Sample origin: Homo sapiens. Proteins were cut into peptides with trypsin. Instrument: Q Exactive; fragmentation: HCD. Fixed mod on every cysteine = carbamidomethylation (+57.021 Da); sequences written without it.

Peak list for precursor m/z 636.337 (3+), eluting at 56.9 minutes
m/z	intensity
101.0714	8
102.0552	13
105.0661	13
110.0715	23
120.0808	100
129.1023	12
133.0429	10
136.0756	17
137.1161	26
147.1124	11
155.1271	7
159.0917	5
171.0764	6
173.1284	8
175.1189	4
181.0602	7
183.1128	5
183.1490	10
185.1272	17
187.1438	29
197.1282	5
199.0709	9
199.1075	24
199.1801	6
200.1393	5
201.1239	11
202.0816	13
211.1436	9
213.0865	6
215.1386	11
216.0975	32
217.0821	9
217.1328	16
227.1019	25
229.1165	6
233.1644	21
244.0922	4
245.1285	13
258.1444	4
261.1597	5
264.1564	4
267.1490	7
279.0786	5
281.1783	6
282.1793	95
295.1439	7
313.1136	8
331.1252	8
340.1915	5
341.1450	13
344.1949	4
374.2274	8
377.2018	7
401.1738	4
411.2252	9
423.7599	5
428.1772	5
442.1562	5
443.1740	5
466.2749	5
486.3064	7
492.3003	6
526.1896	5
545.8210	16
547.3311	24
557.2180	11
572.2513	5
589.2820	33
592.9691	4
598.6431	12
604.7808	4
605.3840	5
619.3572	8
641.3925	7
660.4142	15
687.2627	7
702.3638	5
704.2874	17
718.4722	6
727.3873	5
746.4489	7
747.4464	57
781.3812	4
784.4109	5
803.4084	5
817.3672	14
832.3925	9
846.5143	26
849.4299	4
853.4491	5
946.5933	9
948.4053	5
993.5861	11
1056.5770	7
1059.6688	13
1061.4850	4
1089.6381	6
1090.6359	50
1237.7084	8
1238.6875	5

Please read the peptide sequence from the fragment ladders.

The 3+ precursor at m/z 636.337 corresponds to a neutral mass of 1905.989 Da.

The y ions, taken from the C-terminus, build up from water plus a proton (19.018):
y1 185.1272: +166.1094 = R(+10.01)
y2 282.1793: +97.0521 = P
y3 411.2252: +129.0459 = E
y4 547.3311: +136.1059 = K(+8.01)
y5 660.4142: +113.0831 = L/I
y6 747.4464: +87.0322 = S
y7 846.5143: +99.0679 = V
y8 993.5861: +147.0718 = F
y9 1090.6359: +97.0498 = P
y10 1237.7084: +147.0725 = F
Final y -> MH+: 669.29 = an open gap

b ladder as read from the N-terminus, with a proton (1.007) as the base:
b2 211.1436: +210.1363 = possibly L/I + P
b3 340.1915: +129.0479 = E
b ion 817.3672: +477.1757 = an open gap
b ion 1061.4850: +244.1178 = possibly F + P, or L/I + M

Joining the ladders at b 340.1915 and y 1237.7084: 330.10 = an open gap

What the steps support is (210.1363 Da)E(330.10 Da)FPFVSLK(+8)EPR(+10); they leave the rest open. Any L could be I.

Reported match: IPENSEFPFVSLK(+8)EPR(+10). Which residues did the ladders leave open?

- IP: calculated 210.137, observed 210.1363
- NSE: calculated 330.118, observed 330.10
The peptide's calculated mass is 1905.996 Da.

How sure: 0.99
Assignments: 102.0552 = immonium E, 120.0808 = immonium F, 173.1284 = int. SL-CO, 183.1128 = int. SL-H2O, 183.1490 = a2, 185.1272 = y1, 199.0709 = int. SE-H2O, 199.1075 = int. PE-CO, 201.1239 = int. SL, 202.0816 = int. NS, 211.1436 = b2, 216.0975 = int. EN-CO, 217.0821 = int. SE, 217.1328 = int. FP-CO, 227.1019 = int. PE, 244.0922 = int. EN, 245.1285 = int. FP, 282.1793 = y2, 313.1136 = int. ENS-H2O, 331.1252 = int. ENS, 340.1915 = b3, 341.1450 = int. PEN, 344.1949 = int. PFV, 374.2274 = y6^2, 411.2252 = y3, 423.7599 = y7^2, 428.1772 = int. PENS, 466.2749 = int. SLK(+8)E, 545.8210 = y9^2, 547.3311 = y4, 557.2180 = int. PENSE, 598.6431 = y15^3, 619.3572 = y10^2, 660.4142 = y5, 704.2874 = int. PENSEF, 727.3873 = y12^2, 747.4464 = y6, 784.4109 = y13^2, 817.3672 = b7, 846.5143 = y7, 993.5861 = y8, 1061.4850 = b9, 1090.6359 = y9, 1237.7084 = y10